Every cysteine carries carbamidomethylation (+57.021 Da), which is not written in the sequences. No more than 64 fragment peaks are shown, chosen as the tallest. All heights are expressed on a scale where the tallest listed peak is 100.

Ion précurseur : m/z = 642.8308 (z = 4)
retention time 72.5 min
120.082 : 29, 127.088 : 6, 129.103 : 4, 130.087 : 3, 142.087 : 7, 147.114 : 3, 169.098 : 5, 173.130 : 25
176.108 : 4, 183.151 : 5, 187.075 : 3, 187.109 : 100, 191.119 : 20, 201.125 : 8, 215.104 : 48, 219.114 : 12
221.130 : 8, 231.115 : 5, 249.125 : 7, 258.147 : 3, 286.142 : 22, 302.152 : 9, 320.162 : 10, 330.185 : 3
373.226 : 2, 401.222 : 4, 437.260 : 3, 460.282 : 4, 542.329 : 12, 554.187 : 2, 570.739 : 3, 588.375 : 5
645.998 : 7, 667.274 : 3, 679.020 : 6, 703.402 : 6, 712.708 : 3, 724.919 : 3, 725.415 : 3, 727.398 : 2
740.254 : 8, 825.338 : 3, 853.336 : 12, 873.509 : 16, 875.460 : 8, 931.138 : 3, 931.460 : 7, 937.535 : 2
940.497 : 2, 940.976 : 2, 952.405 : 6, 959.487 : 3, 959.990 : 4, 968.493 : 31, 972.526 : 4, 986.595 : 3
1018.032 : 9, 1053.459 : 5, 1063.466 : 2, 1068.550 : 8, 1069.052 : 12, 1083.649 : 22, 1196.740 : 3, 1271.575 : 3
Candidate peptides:
#1 DVAFTVGEGEDHDIPIGIDKALEK	99%
Modifications: none
Formula: C113H178N28O40
Share of listed intensity explained: 83%
Bond coverage: 15 of 23
Species: Homo sapiens
Measured neutral mass: 2567.294 Da
Order not shown by the fragments: D1-V2, G7-E8, G9-D11, H12-D13, G17-I18, A21-E23
Assigned peaks:
120.082 : 29 (imm(F)), 127.088 : 6 (n/a), 129.103 : 4 (y1-H2O), 130.087 : 3 (y1-NH3), 142.087 : 7 (n/a), 147.114 : 3 (y1), 169.098 : 5 (n/a), 173.130 : 25 (internal-TV-CO)
176.108 : 4 (n/a), 183.151 : 5 (n/a), 187.075 : 3 (n/a), 187.109 : 100 (a2), 191.119 : 20 (internal-AF-CO), 201.125 : 8 (internal-TV), 215.104 : 48 (b2), 219.114 : 12 (internal-AF)
221.130 : 8 (internal-FT-CO), 231.115 : 5 (internal-FT-H2O), 249.125 : 7 (internal-FT), 258.147 : 3 (a3), 286.142 : 22 (b3), 302.152 : 9 (internal-AFT-H2O), 320.162 : 10 (internal-AFT), 330.185 : 3 (n/a)
373.226 : 2 (n/a), 401.222 : 4 (n/a), 437.260 : 3 (y8++), 460.282 : 4 (y4), 542.329 : 12 (y10++), 554.187 : 2 (n/a), 570.739 : 3 (n/a), 588.375 : 5 (y5)
645.998 : 7 (y18+++), 667.274 : 3 (n/a), 679.020 : 6 (y19+++), 703.402 : 6 (y6), 712.708 : 3 (y20+++), 724.919 : 3 (y13++), 725.415 : 3 (y13++ isotope), 727.398 : 2 (n/a)
740.254 : 8 (n/a), 825.338 : 3 (n/a), 853.336 : 12 (n/a), 873.509 : 16 (y8), 875.460 : 8 (y16++), 931.138 : 3 (n/a), 931.460 : 7 (y17-NH3++), 937.535 : 2 (n/a)
940.497 : 2 (n/a), 940.976 : 2 (n/a), 952.405 : 6 (n/a), 959.487 : 3 (y18-H2O++), 959.990 : 4 (y18-H2O++ isotope), 968.493 : 31 (y18++), 972.526 : 4 (n/a), 986.595 : 3 (y9)
1018.032 : 9 (y19++), 1053.459 : 5 (n/a), 1063.466 : 2 (n/a), 1068.550 : 8 (y20++), 1069.052 : 12 (y20++ isotope), 1083.649 : 22 (y10), 1196.740 : 3 (y11), 1271.575 : 3 (n/a)

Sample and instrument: The sample material stems from Homo sapiens. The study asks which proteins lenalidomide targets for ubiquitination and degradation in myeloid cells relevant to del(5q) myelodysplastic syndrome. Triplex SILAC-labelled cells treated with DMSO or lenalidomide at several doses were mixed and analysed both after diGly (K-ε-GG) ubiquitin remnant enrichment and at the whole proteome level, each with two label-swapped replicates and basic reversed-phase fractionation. Recorded for this sample: extract: whole proteome; method: triplex SILAC (light/medium/heavy), basic reversed-phase fractionation, Q Exactive; silac mix: light DMSO, medium lenalidomide 1 uM, heavy lenalidomide 10 uM; fraction: 23. Proteins were cut into peptides with trypsin. Method used for fragmentation: HCD.